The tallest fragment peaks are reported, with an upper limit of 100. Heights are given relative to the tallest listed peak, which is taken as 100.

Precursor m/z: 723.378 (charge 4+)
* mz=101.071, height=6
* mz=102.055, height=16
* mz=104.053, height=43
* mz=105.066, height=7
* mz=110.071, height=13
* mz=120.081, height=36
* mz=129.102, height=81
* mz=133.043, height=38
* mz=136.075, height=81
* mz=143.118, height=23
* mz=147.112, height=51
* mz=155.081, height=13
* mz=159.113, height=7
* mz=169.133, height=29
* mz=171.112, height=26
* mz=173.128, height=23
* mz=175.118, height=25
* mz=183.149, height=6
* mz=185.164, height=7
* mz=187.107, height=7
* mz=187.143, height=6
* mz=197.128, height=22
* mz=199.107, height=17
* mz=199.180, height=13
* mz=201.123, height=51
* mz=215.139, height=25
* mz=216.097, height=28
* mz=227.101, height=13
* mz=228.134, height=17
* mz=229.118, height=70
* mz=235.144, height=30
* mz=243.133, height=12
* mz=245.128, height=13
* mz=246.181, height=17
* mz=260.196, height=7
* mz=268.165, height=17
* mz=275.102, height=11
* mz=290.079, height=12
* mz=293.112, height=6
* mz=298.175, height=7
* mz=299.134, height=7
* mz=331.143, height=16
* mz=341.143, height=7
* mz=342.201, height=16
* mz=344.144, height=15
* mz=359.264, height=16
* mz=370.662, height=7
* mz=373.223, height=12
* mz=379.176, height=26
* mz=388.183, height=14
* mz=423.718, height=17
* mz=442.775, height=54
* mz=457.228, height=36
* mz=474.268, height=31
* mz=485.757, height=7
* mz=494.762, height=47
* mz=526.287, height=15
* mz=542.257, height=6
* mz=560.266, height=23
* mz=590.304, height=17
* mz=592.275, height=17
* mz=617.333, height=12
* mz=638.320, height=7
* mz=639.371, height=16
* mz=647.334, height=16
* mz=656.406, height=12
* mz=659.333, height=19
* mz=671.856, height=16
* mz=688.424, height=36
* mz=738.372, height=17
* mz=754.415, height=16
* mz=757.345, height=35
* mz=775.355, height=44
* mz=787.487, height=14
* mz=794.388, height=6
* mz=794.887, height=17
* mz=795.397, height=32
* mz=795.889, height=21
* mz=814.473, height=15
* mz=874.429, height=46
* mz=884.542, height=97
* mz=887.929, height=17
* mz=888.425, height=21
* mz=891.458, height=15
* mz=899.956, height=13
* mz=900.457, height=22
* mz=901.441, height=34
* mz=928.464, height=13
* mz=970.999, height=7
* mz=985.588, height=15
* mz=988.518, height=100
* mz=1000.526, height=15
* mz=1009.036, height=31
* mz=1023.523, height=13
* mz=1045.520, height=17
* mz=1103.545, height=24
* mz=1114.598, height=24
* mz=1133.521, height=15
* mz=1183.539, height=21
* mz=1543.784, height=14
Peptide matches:
1) SQKTDNTVPFKTPSNEMTPVTIDLVK (confident, 99%)
Modified residues: none
Calculated monoisotopic mass: 2889.4794 Da
Bonds covered: 12 of 25
Protein match: PAX3- and PAX7-binding protein 1 (PAXBP1, Q9Y5B6)
Organism: Homo sapiens
Precursor neutral mass: 2889.483 Da
Explained peaks: Q immonium = 101.071 | E immonium = 102.055 | M immonium = 104.053 | F immonium = 120.081 | y1-H2O = 129.102 | y1 = 147.112 | b2 = 216.097 | y2 = 246.181 | int. TVP = 298.175 | int. PSN = 299.134 | int. IDL = 342.201 | y3 = 359.264 | int. PFK = 373.223 | b7-H2O(2+) = 379.176 | b7(2+) = 388.183 | y8(2+) = 442.775 | int. PFKT = 474.268 | int. PVTID = 526.287 | b5-H2O = 542.257 | b5 = 560.266 | int. PVTIDL = 639.371 | y6 = 688.424 | b7-H2O = 757.345 | b7 = 775.355 | y7 = 787.487 | b8 = 874.429 | y8 = 884.542 | b16(2+) = 887.929 | b16(2+) iso1 = 888.425 | y9 = 985.588 | y18-NH3(2+) = 1000.526 | y18(2+) = 1009.036

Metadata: Species of origin: Homo sapiens. Experimental condition: method: strong cation exchange fractionation; extract: strong cation exchange peptide fraction; fraction: SCX fraction 5. The proteins underwent trypsin digestion. Ions fragmented via HCD.